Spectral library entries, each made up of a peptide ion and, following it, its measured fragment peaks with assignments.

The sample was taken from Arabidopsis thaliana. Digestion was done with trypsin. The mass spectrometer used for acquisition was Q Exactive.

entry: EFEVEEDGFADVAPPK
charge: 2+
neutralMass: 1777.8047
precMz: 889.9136
	341.224 ... 963 = y3
	388.152 ... 310 = b3-H2O
	406.165 ... 325 = b3
	412.254 ... 236 = y4
	487.220 ... 76 = b4-H2O
	626.355 ... 49 = y6
	634.268 ... 51 = b5
	676.317 ... 26
	697.398 ... 132 = y7
	746.273 ... 34
	764.282 ... 41
	844.460 ... 89 = y8
	863.349 ... 41
	901.484 ... 340 = y9
	934.400 ... 70
	1016.510 ... 411 = y10
	1127.526 ... 85 = y11-H2O
	1145.554 ... 573 = y11
	1256.590 ... 168 = y12-H2O
	1274.599 ... 1000 = y12
	1373.673 ... 459 = y13
Assignment confidence: 99%

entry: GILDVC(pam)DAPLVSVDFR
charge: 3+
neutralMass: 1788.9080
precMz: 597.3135
	322.191 ... 562 = y2
	437.218 ... 176 = y3
	466.769 ... 85 = y8²⁺
	498.295 ... 56 = b5
	536.288 ... 147 = y4
	575.214 ... 29
	623.317 ... 1000 = y5
	688.299 ... 84
	722.388 ... 744 = y6
	774.412 ... 74
	787.362 ... 91 = b7
	830.414 ... 38 = a8
	835.471 ... 236 = y7
	858.406 ... 222 = b8
	932.525 ... 829 = y8
	955.472 ... 53
	1003.561 ... 154 = y9
	1068.549 ... 93 = b10
	1118.590 ... 182 = y10
Assignment confidence: 90%